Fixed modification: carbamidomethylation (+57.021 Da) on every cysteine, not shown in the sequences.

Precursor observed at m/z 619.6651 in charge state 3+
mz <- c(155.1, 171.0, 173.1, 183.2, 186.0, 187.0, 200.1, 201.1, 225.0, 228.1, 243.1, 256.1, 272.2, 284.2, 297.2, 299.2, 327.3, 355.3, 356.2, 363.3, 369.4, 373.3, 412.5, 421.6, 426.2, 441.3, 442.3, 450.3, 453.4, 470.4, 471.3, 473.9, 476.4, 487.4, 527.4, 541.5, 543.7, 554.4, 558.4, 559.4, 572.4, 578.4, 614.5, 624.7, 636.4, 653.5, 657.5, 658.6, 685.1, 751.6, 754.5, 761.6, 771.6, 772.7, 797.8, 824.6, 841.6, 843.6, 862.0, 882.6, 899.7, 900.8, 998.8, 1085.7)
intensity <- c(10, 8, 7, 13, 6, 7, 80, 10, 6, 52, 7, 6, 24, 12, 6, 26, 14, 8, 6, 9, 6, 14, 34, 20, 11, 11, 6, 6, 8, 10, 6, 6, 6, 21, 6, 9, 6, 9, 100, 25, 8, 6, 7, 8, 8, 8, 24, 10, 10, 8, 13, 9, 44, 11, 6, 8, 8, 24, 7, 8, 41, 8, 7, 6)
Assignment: NLATATVTSVQNVANTPR (prob. 99%)
Modified residues: none
Formula: C77H133N25O28
Monoisotopic mass: 1855.9752 Da
Error: -0.9 ppm
Explained intensity: 54%
Bonds covered: 11 of 17
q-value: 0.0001
Observed mass: 1855.973 Da
Residues the ladder does not order: N1-L2, T4-T6, V7-T8, S9-V10, P17-R18
What each peak is:
b2	228.1
y2	272.2
b3	299.2
y3-H2O	355.3
y3	373.3
b9-H2O++	421.6
y8++	450.3
b5-H2O	453.4
y4	487.4
b6-H2O	554.4
y5	558.4
y5 M+1	559.4
b6	572.4
b7-H2O	653.5
y6	657.5
y6 M+1	658.6
y13-H2O++	685.1
b8-H2O or y7-NH3	754.5
y7	771.6
y7 M+1	772.7
y8-NH3	882.6
y8	899.7
y8 M+1	900.8
y10	1085.7

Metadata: Material from Methylorubrum extorquens PA1 was analysed. Experimental condition: strain: PA1; material: bacterial cells. The digesting enzyme was trypsin. Acquisition: HCD on Orbitrap Fusion. Fragment masses are of low resolution, good to about 0.5 m/z.